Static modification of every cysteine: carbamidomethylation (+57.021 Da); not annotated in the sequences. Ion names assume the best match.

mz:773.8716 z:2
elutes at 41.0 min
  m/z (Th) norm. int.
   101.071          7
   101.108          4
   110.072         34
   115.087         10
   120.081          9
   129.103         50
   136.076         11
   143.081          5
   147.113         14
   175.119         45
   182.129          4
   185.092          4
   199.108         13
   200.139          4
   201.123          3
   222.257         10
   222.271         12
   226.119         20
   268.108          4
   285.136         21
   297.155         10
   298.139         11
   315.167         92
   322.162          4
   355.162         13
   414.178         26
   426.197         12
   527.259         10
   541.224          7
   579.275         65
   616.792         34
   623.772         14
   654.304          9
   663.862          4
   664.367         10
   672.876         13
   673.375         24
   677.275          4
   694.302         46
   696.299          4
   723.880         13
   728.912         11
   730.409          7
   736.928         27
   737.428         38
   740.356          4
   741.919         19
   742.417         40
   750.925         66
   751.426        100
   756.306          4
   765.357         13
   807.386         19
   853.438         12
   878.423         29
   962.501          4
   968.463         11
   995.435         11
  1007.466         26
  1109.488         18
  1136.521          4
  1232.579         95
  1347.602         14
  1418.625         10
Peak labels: 101.071 immonium Q, 101.108 a1, 175.119 y1, 182.129 b2-H2O, 200.139 b2, 226.119 internal-PQ, 297.155 b3-H2O, 298.139 b3-NH3, 315.167 b3, 355.162 internal-PQE, 426.197 internal-PQEA, 579.275 y4, 616.792 y10++, 677.275 y5-NH3, 694.302 y5, 740.356 b7, 765.357 precursor-NH3++, 807.386 y6, 853.438 b8, 878.423 y7, 968.463 b9, 1007.466 y8, 1232.579 y10, 1347.602 y11
Candidate peptides: {"KADPQEAIN[Deamidated]CLMR": "very strong, 99%"}
Intensity explained: 46%
Protein: Alpha-soluble NSF attachment protein (NAPA, P54920)
Location: 94-106
Protein's organism: Homo sapiens
Order not fixed by the main ion series: K1-A2, P4-Q5, C10-M12

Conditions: Species sampled: Homo sapiens. Recorded for this sample: material: bladder tissue; method: LC-MS/MS, Q Exactive HF. The proteins had been digested by trypsin. Fragmented by HCD.